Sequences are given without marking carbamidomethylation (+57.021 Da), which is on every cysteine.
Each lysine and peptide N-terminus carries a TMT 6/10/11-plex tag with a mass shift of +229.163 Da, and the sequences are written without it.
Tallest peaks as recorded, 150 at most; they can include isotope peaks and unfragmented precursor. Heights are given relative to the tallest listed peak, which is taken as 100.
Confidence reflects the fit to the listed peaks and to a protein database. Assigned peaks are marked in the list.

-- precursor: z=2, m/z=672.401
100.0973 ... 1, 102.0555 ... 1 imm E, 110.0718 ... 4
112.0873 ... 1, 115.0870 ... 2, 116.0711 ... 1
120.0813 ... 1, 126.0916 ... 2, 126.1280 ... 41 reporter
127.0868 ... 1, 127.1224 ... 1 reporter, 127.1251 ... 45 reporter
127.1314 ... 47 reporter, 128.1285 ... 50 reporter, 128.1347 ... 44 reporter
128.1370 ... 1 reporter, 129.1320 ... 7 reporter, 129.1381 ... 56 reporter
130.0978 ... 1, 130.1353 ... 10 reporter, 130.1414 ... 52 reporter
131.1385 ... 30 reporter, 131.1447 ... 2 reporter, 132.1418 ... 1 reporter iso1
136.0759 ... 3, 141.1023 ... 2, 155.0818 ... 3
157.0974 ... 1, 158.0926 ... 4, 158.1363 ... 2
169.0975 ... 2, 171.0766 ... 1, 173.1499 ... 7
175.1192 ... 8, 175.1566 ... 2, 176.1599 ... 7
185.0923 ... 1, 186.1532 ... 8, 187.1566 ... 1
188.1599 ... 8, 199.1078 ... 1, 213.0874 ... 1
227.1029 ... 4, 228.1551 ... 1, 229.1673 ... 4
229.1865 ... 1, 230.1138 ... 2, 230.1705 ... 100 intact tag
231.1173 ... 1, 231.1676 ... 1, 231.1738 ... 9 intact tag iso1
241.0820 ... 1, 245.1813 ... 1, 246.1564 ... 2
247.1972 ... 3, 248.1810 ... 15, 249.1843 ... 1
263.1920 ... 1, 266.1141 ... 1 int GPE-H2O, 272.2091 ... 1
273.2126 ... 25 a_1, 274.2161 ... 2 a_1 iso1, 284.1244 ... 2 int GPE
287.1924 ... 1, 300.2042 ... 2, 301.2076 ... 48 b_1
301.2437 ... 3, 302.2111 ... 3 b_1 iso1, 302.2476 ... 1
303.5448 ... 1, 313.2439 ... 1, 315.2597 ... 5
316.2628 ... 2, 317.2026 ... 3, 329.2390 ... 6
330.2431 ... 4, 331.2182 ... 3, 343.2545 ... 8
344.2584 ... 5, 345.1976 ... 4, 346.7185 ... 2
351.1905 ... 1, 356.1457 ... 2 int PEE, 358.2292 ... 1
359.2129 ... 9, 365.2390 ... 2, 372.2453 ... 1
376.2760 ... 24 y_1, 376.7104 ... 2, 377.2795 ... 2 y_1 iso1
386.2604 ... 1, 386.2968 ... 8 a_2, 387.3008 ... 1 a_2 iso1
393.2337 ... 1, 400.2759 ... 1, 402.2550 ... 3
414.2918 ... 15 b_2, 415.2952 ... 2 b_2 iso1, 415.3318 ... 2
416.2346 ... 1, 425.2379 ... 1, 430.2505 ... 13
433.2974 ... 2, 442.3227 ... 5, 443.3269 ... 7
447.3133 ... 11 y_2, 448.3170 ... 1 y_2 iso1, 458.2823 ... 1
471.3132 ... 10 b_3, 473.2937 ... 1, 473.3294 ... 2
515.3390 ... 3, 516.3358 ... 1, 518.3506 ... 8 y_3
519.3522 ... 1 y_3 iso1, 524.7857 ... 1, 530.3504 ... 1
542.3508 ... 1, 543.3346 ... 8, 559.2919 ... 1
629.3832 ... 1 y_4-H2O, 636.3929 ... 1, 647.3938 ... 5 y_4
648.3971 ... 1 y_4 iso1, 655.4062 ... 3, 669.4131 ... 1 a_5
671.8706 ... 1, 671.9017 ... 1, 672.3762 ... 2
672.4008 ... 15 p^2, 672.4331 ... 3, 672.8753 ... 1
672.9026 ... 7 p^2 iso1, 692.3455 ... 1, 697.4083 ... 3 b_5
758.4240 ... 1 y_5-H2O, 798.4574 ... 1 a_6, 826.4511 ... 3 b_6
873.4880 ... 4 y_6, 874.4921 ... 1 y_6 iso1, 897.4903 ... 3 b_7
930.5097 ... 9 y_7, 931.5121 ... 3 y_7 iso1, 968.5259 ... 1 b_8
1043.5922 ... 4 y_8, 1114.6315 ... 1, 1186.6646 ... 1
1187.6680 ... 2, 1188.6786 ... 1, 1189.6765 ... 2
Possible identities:
1) AIGPEEAAK | 99%
Modifications: only the fixed ones
Theoretical neutral mass: 1342.7862 Da
Share of listed intensity explained: 74%
Backbone bonds with an ion: 7 of 8
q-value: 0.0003
Order not fixed by the main ion series: P4-E5

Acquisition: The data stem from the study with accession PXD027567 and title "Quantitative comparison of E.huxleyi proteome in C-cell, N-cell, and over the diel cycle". The sample was taken from Emiliania huxleyi. Protease: trypsin. Instrument: Q Exactive HF, HCD.